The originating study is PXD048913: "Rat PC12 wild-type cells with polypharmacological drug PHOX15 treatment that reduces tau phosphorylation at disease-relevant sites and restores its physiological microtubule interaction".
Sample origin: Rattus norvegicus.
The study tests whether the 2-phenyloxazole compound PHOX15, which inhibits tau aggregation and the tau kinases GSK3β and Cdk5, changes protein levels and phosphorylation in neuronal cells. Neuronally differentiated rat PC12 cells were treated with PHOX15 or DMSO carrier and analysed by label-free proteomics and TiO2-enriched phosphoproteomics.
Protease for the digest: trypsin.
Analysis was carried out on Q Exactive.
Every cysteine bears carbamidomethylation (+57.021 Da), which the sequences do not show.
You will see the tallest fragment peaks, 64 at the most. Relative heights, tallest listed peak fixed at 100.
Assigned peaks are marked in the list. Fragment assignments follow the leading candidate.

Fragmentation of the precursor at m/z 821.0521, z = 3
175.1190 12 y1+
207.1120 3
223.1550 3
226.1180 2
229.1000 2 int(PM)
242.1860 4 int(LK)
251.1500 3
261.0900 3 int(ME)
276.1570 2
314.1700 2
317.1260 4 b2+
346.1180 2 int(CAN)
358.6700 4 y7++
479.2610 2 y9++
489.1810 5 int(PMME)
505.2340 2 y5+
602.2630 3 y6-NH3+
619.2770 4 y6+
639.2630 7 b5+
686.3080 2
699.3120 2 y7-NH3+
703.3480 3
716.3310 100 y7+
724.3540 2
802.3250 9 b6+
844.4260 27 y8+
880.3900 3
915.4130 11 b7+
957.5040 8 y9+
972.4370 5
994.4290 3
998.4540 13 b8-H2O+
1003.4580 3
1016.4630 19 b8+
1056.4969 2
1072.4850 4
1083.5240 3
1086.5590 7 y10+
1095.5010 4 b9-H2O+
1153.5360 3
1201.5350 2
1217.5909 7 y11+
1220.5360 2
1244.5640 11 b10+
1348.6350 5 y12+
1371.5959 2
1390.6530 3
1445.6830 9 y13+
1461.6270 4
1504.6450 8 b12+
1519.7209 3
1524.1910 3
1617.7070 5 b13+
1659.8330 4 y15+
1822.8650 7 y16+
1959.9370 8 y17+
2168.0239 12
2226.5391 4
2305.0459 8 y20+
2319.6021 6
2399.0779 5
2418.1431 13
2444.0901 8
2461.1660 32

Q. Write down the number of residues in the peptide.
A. The peptide is 21 residues long.

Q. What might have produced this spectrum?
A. (carb)-ICANHYITPMMELKPNAGSDR 85%

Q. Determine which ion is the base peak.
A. At m/z 716.3310 the ion is y7+, which denotes the last 7 residues (PNAGSDR), charge 1+.

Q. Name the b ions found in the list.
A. b2, b5, b6, b7, b8, b10, b12 and b13.